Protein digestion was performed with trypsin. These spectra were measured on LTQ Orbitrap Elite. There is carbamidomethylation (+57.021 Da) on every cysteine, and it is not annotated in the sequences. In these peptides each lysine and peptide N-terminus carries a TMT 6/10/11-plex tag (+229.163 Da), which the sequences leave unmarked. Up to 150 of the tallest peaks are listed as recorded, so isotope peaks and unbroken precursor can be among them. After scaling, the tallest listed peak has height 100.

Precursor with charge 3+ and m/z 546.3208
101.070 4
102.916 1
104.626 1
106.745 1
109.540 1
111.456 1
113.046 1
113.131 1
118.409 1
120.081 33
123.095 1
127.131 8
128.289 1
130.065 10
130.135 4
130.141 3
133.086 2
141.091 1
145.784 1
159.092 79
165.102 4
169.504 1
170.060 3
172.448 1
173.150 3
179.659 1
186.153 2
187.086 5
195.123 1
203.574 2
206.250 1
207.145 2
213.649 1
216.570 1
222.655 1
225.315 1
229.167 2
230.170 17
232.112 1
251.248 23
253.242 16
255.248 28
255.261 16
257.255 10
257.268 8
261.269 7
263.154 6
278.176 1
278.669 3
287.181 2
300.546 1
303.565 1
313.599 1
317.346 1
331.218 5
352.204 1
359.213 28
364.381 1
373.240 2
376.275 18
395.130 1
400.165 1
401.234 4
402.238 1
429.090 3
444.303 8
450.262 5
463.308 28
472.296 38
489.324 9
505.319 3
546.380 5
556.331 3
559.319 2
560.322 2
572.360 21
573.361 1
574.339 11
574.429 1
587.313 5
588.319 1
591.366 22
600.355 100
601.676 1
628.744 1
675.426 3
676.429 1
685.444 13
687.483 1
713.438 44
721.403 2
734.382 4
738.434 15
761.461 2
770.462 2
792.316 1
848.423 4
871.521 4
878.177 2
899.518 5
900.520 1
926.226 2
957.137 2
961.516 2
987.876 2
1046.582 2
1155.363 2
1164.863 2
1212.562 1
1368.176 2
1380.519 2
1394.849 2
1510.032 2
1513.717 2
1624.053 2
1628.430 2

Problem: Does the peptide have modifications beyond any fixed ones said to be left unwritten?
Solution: No modification to report.

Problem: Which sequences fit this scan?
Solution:
* EIQLWFQSK (prob. 0.99)

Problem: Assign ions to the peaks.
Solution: 376.275 y1 +K, 463.308 y2 +S, 591.366 y3 +Q, 738.434 y4 +F, 359.213 b1 +E, 472.296 b2 +I, 600.355 b3 +Q, 713.438 b4 +L, 899.518 b5 +W, 1046.582 b6 +F, 574.339 y3-NH3, 287.181 y3-H2O 2+, 721.403 y4-NH3, 331.218 a1, 444.303 a2, 572.360 a3, 685.444 a4, 871.521 a5, 101.070 immonium Q, 120.081 immonium F, 159.092 immonium W, 230.170 whole tag, 127.131 reporter ion, 130.135 reporter ion, 130.141 reporter ion, 573.361 a3 13C, 900.520 b5 13C